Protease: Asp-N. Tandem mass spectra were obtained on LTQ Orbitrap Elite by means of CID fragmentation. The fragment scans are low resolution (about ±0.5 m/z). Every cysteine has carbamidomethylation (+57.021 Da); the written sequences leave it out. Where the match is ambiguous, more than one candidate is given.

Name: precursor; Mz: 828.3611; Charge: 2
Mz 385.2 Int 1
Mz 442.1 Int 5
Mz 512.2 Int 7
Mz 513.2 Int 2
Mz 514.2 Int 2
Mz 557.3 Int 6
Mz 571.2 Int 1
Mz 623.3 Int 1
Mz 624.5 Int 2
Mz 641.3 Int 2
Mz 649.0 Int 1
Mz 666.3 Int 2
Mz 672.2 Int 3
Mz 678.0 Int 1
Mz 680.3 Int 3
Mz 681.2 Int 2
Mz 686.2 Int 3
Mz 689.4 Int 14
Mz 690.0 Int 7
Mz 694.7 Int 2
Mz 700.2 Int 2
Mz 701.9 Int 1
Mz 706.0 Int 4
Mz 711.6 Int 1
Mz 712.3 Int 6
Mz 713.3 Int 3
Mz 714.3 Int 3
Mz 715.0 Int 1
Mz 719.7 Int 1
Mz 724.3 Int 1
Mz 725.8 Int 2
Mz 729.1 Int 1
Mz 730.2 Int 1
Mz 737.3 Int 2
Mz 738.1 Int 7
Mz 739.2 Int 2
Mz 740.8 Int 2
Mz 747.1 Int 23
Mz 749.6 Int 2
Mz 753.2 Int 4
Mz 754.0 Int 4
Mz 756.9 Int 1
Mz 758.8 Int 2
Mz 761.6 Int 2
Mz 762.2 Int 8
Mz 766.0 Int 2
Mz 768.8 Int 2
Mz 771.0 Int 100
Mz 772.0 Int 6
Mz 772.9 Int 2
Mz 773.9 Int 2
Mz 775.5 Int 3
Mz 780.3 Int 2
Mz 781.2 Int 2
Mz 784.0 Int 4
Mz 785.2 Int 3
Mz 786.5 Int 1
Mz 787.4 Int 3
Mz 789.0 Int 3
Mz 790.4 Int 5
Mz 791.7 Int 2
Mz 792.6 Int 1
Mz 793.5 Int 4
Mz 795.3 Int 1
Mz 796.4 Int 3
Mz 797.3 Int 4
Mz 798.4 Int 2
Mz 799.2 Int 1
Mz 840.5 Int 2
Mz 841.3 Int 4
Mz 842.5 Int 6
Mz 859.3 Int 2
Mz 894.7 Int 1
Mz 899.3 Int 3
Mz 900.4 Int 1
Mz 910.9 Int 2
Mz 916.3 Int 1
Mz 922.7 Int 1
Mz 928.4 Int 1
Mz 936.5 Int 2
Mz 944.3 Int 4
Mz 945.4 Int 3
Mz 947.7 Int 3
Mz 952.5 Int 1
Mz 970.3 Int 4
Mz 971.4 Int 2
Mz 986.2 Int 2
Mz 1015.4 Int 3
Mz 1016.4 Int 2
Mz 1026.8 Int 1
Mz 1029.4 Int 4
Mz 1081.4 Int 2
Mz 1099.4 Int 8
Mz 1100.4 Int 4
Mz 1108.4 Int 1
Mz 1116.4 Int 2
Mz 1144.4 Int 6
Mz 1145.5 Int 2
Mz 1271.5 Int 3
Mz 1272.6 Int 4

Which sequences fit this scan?
DLRGDEEEAESSRY 99%

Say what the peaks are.
512.2 [y4] | 712.3 [y6] | 841.3 [y7] | 970.3 [y8] | 1099.4 [y9] | 1271.5 [y11] | 771.0 [y13²⁺] | 442.1 [b4] | 557.3 [b5] | 686.2 [b6] | 944.3 [b8] | 1015.4 [b9] | 1144.4 [b10] | 797.3 [b7-H2O] | 513.2 [y4 isotope] | 713.3 [y6 isotope] | 945.4 [b8 isotope] | 971.4 [y8 isotope] | 1016.4 [b9 isotope] | 1100.4 [y9 isotope] | 1145.5 [b10 isotope]

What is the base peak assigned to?
The peak at m/z 771.0 is y13²⁺: the last 13 residues (LRGDEEEAESSRY), charge 2+.

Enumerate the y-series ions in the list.
y4, y6, y7, y8, y9, y11 and y13.

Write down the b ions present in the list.
b4, b5, b6, b8, b9 and b10.

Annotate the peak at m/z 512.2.
m/z 512.2 is labelled y4, which refers to the last 4 residues (SSRY), charge 1+.